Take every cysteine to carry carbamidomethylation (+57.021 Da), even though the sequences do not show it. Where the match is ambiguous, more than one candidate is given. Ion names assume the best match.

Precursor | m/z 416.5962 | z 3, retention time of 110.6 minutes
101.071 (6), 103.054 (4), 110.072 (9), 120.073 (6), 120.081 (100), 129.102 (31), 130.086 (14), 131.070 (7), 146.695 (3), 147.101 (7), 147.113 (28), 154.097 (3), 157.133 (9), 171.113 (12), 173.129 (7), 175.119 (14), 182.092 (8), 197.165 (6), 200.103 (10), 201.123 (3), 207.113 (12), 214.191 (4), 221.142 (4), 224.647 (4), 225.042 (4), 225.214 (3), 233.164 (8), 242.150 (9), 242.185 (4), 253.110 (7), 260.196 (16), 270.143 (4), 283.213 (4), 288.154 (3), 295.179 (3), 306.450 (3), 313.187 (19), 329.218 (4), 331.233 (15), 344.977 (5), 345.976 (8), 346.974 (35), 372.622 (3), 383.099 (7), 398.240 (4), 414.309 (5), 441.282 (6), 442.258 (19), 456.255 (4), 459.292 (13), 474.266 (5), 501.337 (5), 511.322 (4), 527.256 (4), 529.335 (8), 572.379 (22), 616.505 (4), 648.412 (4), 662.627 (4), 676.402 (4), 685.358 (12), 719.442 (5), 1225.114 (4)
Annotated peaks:
147.113,y1 +K
260.196,y2 +I
331.233,y3 +A
459.292,y4 +Q
572.379,y5 +L
719.442,y6 +F
242.185,b2 +KI
329.218,b3 +S
529.335,b5 +IS
676.402,b6 +F
129.102,y1-H2O
130.086,y1-NH3
441.282,y4-H2O
511.322,b5-H2O
214.191,a2
501.337,a5
173.129,IS-CO internal
200.103,QA internal
201.123,IS internal
242.150,LQ internal
270.143,SIS-H2O internal
288.154,SIS internal
313.187,LQA internal
101.071,Imm-Q
120.081,Imm-F
Match: KISISFLQAIK, probability 99%
Molecular formula: C59H102N14O15
Calculated mass: 1246.7649 Da
Precursor error: +1.5 ppm
Explained intensity: 57%
Bonds covered: 8 of 10
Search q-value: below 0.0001
Measured neutral mass: 1246.767 Da
Order not shown by the fragments: K1-I2, I4-S5

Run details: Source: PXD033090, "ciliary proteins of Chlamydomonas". Organism(s): Chlamydomonas reinhardtii. Sample details: strain: 21gr (CC-1690, mt+); genotype: wild type; material: cilia. Peptides were generated by digestion with trypsin. The measurements used Q Exactive HF as the mass spectrometer and HCD for fragmentation.